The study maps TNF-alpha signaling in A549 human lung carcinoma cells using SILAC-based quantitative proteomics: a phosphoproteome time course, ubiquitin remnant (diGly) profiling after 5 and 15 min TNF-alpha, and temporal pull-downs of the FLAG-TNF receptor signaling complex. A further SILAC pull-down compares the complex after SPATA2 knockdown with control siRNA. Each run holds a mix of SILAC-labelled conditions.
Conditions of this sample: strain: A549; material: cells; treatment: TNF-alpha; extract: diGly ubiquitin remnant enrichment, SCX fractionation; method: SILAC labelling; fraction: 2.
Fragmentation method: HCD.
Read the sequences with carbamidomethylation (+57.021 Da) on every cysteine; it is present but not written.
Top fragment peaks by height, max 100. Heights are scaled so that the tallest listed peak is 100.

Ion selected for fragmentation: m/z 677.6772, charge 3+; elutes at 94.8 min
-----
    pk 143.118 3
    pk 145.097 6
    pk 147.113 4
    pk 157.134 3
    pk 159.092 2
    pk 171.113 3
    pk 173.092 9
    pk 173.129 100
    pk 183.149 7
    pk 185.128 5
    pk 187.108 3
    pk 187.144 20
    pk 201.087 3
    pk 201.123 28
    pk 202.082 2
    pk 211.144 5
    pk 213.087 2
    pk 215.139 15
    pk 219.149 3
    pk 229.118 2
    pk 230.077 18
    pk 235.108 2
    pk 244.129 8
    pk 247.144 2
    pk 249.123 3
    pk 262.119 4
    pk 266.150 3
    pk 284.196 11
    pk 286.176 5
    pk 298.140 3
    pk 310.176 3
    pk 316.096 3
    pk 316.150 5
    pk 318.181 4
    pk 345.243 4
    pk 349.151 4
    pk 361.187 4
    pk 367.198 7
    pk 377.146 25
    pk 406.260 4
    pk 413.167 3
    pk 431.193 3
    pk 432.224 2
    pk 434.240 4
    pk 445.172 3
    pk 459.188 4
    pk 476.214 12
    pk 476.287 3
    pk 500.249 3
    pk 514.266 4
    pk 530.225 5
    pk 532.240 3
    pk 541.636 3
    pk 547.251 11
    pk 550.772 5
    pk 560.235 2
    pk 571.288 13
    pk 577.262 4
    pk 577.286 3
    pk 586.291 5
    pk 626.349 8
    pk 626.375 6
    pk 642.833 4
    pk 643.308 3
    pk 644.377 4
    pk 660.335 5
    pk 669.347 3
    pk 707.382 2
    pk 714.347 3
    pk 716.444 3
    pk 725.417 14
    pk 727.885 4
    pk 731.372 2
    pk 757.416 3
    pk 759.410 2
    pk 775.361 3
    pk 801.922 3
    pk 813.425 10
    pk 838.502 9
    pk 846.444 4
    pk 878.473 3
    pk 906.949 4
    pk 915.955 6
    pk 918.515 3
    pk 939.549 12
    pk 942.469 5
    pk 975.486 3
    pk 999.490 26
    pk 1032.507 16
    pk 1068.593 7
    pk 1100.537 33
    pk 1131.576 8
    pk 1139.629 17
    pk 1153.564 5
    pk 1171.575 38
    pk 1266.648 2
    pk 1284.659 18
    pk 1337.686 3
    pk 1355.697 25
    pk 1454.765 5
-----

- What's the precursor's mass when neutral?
  2030.010 Da, which is the difference m/z − 1.00728 multiplied by 3.

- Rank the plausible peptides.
  1) TVDNFVALATGEKGFGYKN, 99%

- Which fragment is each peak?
  143.118,VA-CO internal
145.097,AT-CO internal
157.134,AL-CO internal
171.113,VA internal
173.092,AT internal
173.129,a2
185.128,AL internal
201.123,b2
202.082,DN-CO internal
219.149,FV-CO internal
230.077,DN internal
244.129,y2-NH3
247.144,FV internal
262.119,NF internal
284.196,VAL internal
286.176,LAT internal
298.140,b3-H2O
316.150,b3
318.181,FVA internal
361.187,NFV internal
377.146,DNF internal
413.167,b4-NH3
432.224,NFVA internal
476.214,VDNF internal
500.249,y9^2
550.772,y10^2
560.235,b5-NH3
577.262,b5
577.286,y11-H2O^2
586.291,y11^2
642.833,y12^2
669.347,y13-H2O^2
727.885,y14^2
813.425,y7
906.949,y17-H2O^2
915.955,y17^2
942.469,y8
999.490,y9
1100.537,y10
1153.564,y11-H2O
1171.575,y11
1266.648,y12-H2O
1284.659,y12
1337.686,y13-H2O
1355.697,y13
1454.765,y14

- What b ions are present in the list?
  b2, b3 and b5.

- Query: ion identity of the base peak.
  The signal at m/z 173.129 corresponds to a2, namely the first 2 residues (TV), charge 1+, minus CO.

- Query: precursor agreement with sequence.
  -0.6 ppm, based on a calculated m/z of 677.6776.

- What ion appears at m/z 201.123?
  Ion b2 is the peak at m/z 201.123: the first 2 residues (TV), charge 1+.